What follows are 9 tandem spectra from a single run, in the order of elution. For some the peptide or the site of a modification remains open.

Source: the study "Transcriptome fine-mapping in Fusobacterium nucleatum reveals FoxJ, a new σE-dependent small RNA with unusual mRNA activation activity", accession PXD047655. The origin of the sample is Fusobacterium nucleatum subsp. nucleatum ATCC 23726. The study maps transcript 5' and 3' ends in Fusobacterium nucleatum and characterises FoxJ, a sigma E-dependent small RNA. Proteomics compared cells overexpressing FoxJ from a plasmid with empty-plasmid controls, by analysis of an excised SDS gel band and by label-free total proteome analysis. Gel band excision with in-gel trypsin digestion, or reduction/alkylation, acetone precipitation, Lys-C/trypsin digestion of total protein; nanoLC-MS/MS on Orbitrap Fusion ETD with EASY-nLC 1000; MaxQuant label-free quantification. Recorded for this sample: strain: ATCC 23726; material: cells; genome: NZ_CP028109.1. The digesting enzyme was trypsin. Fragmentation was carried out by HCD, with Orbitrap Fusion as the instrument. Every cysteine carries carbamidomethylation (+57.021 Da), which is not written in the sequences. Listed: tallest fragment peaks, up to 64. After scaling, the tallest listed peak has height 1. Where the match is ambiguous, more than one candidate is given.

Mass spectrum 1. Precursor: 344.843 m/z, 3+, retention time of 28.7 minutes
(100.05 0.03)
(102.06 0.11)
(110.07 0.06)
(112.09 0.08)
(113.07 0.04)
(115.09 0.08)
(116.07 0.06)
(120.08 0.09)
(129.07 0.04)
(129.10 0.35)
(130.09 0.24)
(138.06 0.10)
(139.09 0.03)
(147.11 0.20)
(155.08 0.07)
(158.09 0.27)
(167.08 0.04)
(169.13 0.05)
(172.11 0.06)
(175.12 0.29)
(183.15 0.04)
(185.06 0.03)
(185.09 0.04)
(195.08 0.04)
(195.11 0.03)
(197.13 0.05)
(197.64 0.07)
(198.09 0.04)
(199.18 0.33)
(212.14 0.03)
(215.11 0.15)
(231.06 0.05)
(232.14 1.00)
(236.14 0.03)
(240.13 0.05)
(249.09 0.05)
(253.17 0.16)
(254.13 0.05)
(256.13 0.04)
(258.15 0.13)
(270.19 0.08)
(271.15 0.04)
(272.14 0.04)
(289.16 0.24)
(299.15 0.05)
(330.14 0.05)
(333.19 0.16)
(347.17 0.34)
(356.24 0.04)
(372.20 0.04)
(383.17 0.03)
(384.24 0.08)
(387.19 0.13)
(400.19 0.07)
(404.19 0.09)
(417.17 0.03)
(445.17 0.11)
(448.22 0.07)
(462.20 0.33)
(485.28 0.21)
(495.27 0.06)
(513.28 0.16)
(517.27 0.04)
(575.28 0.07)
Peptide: unknown

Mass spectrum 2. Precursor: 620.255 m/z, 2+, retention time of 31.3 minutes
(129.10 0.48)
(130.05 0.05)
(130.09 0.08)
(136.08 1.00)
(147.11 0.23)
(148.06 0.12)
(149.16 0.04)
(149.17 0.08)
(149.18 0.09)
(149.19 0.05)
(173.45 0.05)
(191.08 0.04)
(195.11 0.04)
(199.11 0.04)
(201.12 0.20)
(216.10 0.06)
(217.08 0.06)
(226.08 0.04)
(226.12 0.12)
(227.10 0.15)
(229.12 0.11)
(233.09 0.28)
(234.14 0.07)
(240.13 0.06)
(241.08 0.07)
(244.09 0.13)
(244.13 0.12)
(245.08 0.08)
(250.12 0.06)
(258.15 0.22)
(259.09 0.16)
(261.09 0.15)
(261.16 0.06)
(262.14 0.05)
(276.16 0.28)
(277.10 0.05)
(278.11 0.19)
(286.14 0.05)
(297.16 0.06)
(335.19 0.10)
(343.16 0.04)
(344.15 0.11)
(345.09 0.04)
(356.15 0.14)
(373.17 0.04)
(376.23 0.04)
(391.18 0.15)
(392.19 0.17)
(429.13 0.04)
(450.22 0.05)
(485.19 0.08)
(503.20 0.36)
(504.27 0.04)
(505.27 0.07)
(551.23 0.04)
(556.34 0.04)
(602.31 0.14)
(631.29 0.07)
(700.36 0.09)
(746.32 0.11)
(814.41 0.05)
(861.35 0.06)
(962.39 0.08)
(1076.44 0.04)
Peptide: YNTDDKPEEE
P(correct): 98%
Mods: none
Protein's organism: Fusobacterium nucleatum
Labelled peaks: 130.05 -> y1-H2O | 136.08 -> imm(Y) | 148.06 -> y1 | 250.12 -> a2 | 259.09 -> y2-H2O | 261.09 -> b2-NH3 | 277.10 -> y2 | 278.11 -> b2 | 356.15 -> int(PEE) | 485.19 -> y4-H2O | 503.20 -> y4 | 631.29 -> y5 | 746.32 -> y6 | 861.35 -> y7 | 962.39 -> y8 | 1076.44 -> y9

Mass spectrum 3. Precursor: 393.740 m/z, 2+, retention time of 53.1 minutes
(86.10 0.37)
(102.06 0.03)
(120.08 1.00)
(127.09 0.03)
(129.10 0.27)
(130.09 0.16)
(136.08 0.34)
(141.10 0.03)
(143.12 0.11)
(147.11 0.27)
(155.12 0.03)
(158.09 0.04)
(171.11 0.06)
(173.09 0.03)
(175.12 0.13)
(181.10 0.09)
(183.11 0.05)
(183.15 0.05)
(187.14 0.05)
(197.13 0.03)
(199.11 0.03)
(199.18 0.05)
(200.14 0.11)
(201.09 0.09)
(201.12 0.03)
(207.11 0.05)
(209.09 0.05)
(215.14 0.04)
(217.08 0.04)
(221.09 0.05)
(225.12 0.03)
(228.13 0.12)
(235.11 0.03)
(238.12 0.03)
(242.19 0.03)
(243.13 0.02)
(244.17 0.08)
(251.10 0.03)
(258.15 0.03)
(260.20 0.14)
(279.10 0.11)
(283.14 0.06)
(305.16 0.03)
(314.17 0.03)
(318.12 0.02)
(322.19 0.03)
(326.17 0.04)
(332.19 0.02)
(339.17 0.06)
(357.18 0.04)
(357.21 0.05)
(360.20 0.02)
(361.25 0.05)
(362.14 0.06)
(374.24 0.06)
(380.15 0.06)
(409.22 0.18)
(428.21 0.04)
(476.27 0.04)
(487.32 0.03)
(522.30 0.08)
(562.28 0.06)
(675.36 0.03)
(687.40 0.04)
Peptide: VAELNLK
P(correct): 95%
Mods: none
Protein's organism: Fusobacterium nucleatum
Labelled peaks: 86.10 -> imm(L/I) | 102.06 -> imm(E) | 129.10 -> y1-H2O | 130.09 -> y1-NH3 | 143.12 -> a2 | 147.11 -> y1 | 171.11 -> b2 | 242.19 -> y2-H2O | 244.17 -> y4^2+ | 260.20 -> y2 | 314.17 -> int(AEL) | 339.17 -> int(ELN-H2O) | 357.18 -> int(ELN) | 357.21 -> y3-NH3 | 374.24 -> y3 | 428.21 -> int(AELN) | 487.32 -> y4 | 687.40 -> y6

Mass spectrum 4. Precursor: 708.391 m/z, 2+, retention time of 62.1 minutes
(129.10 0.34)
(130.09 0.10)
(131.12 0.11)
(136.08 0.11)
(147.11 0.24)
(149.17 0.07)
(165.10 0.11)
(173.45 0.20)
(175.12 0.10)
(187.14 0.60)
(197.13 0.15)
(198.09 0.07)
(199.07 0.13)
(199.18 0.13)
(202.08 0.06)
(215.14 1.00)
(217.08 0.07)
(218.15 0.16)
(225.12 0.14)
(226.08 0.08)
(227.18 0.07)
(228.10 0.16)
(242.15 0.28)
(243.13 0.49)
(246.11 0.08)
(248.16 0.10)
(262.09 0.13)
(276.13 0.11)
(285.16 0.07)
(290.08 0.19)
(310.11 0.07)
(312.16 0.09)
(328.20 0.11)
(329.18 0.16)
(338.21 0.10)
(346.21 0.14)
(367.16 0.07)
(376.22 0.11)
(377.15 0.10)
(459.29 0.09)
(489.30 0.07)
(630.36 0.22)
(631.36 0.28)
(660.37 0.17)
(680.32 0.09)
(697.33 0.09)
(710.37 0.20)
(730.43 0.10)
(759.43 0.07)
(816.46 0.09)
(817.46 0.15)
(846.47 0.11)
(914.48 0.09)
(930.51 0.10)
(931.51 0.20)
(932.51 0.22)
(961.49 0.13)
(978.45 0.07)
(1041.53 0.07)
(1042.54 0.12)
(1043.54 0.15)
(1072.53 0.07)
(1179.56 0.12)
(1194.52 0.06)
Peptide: no confident match
A peptide near this m/z would explain some peaks: EIIQNSVGNLQAK (2+), giving 147.11 -> y1 | 218.15 -> y2 | 243.13 -> b2 | 346.21 -> y3 | 459.29 -> y4 | 630.36 -> y6 | 816.46 -> y8 | 930.51 -> y9

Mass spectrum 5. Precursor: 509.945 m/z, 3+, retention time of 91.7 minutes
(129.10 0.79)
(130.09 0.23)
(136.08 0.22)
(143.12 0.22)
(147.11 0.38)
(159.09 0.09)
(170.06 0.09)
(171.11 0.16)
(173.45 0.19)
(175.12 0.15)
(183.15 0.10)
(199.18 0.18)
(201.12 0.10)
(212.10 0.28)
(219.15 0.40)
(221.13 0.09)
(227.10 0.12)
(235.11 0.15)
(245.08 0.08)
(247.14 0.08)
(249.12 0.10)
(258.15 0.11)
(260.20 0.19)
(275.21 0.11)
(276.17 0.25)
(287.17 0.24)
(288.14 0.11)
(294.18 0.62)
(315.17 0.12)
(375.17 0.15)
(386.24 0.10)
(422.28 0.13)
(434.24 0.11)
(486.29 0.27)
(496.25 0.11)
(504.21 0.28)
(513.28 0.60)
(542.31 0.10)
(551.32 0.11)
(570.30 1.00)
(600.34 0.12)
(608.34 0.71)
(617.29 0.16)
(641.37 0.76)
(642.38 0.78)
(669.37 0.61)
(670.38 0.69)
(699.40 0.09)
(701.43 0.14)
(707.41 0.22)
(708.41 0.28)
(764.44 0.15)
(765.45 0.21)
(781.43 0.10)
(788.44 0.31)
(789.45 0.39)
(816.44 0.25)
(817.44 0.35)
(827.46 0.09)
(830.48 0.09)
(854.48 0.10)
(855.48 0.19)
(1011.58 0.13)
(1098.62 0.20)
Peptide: IPNYEIQTFFKK
P(correct): 80%
Labelled peaks: 129.10 -> y1-H2O | 130.09 -> y1-NH3 | 136.08 -> imm(Y) | 147.11 -> y1 | 183.15 -> a2 | 275.21 -> y2 | 422.28 -> y3 | 617.29 -> b5 | 781.43 -> y6-NH3

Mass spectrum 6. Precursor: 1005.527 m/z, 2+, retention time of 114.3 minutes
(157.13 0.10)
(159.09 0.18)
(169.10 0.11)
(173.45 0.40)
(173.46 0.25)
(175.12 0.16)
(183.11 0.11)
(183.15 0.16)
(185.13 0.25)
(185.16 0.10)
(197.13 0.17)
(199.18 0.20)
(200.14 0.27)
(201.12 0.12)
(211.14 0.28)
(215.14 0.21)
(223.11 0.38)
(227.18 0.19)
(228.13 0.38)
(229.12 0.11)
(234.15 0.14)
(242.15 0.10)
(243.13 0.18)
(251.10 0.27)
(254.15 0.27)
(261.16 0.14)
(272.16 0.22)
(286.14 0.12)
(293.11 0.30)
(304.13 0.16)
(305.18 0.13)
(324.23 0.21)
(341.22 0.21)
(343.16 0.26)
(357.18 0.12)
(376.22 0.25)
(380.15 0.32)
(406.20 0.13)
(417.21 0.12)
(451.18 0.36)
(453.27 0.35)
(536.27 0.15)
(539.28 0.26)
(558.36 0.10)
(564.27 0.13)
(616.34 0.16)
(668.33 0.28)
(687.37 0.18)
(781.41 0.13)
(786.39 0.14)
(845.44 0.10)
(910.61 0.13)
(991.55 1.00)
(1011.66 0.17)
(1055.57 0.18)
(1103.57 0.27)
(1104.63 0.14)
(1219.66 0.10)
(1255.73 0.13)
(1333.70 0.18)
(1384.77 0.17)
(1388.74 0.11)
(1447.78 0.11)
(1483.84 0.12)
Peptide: no confident match

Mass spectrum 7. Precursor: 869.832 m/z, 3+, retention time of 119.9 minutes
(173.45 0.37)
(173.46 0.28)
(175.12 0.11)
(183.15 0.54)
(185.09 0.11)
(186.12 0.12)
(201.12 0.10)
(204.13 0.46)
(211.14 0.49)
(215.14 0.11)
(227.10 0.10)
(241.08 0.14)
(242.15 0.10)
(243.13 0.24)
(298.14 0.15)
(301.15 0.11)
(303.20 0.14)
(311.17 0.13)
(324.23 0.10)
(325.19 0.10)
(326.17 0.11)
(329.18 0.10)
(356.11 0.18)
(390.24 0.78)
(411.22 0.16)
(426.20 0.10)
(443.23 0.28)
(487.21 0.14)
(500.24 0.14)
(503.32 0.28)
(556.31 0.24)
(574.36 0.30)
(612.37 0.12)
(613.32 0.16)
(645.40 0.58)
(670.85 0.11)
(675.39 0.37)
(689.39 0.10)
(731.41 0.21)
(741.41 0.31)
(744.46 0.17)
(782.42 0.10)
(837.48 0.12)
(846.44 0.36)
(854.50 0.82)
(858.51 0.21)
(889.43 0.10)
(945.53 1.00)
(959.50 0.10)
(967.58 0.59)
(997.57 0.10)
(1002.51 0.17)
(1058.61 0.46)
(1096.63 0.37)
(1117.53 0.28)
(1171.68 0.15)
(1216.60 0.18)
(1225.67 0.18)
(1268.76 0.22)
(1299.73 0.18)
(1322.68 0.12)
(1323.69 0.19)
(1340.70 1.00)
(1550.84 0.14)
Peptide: KLLQEEILEENPLISNVAAISVGK
P(correct): 90%
Mods: none
Protein's organism: Fusobacterium nucleatum
Labelled peaks: 183.15 -> int(PL-CO) | 186.12 -> y2-H2O | 201.12 -> int(IS) | 204.13 -> y2 | 211.14 -> int(PL) | 215.14 -> int(EI-CO) | 242.15 -> int(LQ) | 243.13 -> int(EI) | 301.15 -> int(SNV) | 303.20 -> y3 | 324.23 -> int(PLI) | 325.19 -> int(NPL) | 390.24 -> y4 | 500.24 -> int(LQEE) | 503.32 -> y5 | 574.36 -> y6 | 612.37 -> b5 | 645.40 -> y7 | 741.41 -> b6 | 744.46 -> y8 | 837.48 -> b7-NH3 | 854.50 -> b7 | 858.51 -> y9 | 945.53 -> y10 | 967.58 -> b8 | 1058.61 -> y11 | 1096.63 -> b9 | 1225.67 -> b10 | 1268.76 -> y13 | 1322.68 -> b11-NH3 | 1323.69 -> b11-NH3 isotope

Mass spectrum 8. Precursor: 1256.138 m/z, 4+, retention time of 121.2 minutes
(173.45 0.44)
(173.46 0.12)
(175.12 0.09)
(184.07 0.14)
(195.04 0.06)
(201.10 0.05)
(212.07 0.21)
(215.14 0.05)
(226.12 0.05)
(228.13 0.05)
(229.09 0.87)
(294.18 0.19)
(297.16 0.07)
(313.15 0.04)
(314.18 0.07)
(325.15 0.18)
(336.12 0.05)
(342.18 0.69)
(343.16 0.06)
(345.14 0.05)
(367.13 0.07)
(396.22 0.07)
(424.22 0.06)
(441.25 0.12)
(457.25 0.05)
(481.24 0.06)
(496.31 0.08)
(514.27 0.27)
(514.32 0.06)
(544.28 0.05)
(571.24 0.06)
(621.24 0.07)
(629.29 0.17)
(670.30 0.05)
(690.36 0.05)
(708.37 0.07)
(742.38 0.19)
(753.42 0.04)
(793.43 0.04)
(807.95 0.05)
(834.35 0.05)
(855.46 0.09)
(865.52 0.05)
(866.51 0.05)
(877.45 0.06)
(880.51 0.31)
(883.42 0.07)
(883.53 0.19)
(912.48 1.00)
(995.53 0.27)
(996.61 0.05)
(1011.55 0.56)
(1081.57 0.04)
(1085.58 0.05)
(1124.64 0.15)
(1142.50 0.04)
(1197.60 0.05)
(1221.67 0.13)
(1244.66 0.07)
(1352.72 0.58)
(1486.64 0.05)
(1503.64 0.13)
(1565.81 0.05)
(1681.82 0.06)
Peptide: no confident match

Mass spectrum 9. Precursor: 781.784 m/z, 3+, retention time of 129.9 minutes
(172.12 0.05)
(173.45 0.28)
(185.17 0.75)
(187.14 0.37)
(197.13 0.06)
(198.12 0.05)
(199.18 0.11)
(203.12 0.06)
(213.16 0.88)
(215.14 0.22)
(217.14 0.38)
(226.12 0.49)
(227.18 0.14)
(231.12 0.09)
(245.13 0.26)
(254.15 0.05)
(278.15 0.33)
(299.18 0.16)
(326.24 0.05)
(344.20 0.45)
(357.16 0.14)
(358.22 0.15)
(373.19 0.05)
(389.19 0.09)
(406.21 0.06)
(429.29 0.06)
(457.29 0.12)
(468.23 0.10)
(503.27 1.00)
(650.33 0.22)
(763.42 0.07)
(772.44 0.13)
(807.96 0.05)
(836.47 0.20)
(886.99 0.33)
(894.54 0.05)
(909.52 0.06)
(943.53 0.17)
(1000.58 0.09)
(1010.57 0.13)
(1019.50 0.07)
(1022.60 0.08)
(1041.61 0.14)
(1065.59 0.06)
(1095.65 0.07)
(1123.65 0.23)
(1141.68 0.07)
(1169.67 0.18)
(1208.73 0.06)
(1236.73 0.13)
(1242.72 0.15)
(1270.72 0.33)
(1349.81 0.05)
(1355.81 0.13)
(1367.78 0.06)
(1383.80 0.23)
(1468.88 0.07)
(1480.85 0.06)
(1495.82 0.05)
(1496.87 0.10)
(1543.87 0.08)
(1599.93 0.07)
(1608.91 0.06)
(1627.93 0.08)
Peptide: no reliable match